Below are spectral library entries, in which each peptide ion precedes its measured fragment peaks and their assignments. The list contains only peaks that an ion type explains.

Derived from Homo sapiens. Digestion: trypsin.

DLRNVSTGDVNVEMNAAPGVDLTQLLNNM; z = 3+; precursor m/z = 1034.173
1786.845; 54.5 <b17+>
1715.802; 100.0 <b16+>
1399.683; 58.3 <b13+>
1382.653; 8.3 <b13-NH3+>
1314.665; 53.2 <y12+>
1297.642; 26.9 <y12-NH3+>
1270.641; 30.6 <b12+>
1242.639; 15.8 <a12+>
1171.571; 74.5 <b11+>
1057.521; 37.7 <b10+>
958.456; 50.2 <b9+>
849.901; 9.7 <b16-NH3++>
843.433; 5.7 <b8+>
833.409; 3.9 <y7+>
786.403; 5.4 <b7+>
685.358; 15.5 <b6+>
667.352; 5.6 <b6-H2O+>
604.311; 3.6 <y5+>
598.327; 20.4 <b5+>
583.309; 8.4 <internal PGVDLT>
529.273; 4.3 <b10++>
482.258; 9.1 <internal PGVDL>
474.197; 4.0 <y4-NH3+>
378.144; 7.3 <y3+>
369.175; 18.2 <internal PGVD>
361.121; 9.0 <y3-NH3+>
343.159; 11.3 <internal NVE>
317.129; 10.3 <internal MNA>
264.101; 9.0 <y2+>
257.126; 4.1 <internal NAA>
247.074; 4.0 <y2-NH3+>
246.090; 6.5 <y2-H2O+>
242.152; 4.3 <internal QL>
230.115; 6.6 <internal TQ>
229.119; 9.3 <b2+>
229.093; 5.6 <internal NN>
228.135; 6.1 <internal LN>
227.175; 3.7 <internal LL>
214.118; 6.4 <internal NV>
201.123; 6.0 <a2+>
186.124; 7.2 <internal NV-CO>
155.081; 5.4 <internal PG>
150.059; 3.5 <y1+>
Probability correct: 99%